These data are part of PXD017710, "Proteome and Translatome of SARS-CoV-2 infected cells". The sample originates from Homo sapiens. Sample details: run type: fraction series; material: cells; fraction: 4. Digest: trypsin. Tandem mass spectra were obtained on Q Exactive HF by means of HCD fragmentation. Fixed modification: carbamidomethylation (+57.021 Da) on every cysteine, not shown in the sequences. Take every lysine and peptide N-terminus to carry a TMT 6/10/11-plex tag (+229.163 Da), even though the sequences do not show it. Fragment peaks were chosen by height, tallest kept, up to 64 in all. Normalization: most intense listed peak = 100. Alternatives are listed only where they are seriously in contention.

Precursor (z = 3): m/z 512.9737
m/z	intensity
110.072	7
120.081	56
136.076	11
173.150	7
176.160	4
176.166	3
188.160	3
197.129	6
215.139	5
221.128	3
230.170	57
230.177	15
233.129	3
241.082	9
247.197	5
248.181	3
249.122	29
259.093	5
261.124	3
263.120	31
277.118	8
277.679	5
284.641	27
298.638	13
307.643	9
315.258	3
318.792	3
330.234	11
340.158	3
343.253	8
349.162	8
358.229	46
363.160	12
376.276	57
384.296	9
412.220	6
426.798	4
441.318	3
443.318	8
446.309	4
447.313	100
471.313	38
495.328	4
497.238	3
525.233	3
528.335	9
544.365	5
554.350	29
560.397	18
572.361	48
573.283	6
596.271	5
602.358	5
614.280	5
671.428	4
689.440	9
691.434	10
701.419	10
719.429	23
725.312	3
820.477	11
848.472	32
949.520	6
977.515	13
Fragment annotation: [(447.313, "y2"), (230.170, "cleaved tag"), (376.276, "y1"), (120.081, "Imm-F"), (572.361, "b3"), (358.229, "b1"), (471.313, "b2"), (848.472, "b5"), (249.122, "int. TF"), (554.350, "b3-H2O"), (719.429, "b4"), (560.397, "y3"), (977.515, "b6"), (330.234, "a1"), (820.477, "a5"), (701.419, "b4-H2O"), (691.434, "a4"), (241.082, "int. EE-H2O"), (689.440, "y4"), (443.318, "a2"), (277.118, "int. FE"), (949.520, "a6"), (197.129, "int. LT-H2O"), (259.093, "int. EE"), (544.365, "a3"), (215.139, "int. LT"), (671.428, "y4-H2O"), (221.128, "int. TF-CO")]
Peptide: QLTFEEIAK (prob. 99%)
PTMs: only the fixed ones
Precursor error: +1.8 ppm
Bond coverage: 8 of 8
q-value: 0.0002
Protein's organism: Homo sapiens
Precursor neutral mass: 1535.899 Da
Residues whose order the peaks leave open: none